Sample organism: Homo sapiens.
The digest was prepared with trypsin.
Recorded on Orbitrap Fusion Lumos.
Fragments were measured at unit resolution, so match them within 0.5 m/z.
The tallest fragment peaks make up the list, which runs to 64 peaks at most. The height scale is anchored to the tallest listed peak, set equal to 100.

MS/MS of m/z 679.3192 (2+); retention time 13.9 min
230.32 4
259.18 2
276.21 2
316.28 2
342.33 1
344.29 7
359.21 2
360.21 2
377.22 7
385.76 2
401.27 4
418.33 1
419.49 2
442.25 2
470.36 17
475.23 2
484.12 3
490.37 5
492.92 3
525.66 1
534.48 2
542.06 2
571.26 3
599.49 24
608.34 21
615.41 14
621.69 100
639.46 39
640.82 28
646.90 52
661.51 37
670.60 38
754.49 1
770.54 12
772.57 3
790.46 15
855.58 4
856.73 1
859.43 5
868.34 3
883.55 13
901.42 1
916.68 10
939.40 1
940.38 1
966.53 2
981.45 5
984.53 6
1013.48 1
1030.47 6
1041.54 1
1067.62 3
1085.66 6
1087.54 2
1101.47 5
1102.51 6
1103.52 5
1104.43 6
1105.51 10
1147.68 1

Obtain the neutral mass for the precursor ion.
It comes to 1356.624 Da, via (m/z − 1.00728) × 2.

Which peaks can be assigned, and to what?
[(276.21, "y2 +TR"), (377.22, "y3 +T"), (490.37, "y4 +I"), (661.51, "y6 +GN"), (790.46, "y7 +E"), (344.29, "b1 +(+229.16)-N"), (401.27, "b2 +G"), (868.34, "b6"), (981.45, "b7 +I"), (259.18, "y2-NH3"), (360.21, "y3-NH3"), (772.57, "y7-H2O"), (859.43, "y8-H3PO4"), (916.68, "y9-H3PO4"), (470.36, "b3-H3PO4"), (599.49, "b4-H3PO4"), (770.54, "b6-H3PO4"), (883.55, "b7-H3PO4"), (984.53, "b8-H3PO4"), (1085.66, "b9-H3PO4"), (316.28, "a1"), (670.60, "precursor-H2O 2+")]

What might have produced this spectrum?
(+229.16)-NGS(+79.97)EGNITTR
Estimated confidence: 0.99
Competing matches: none found

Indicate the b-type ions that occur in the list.
b1, b2, b6 and b7.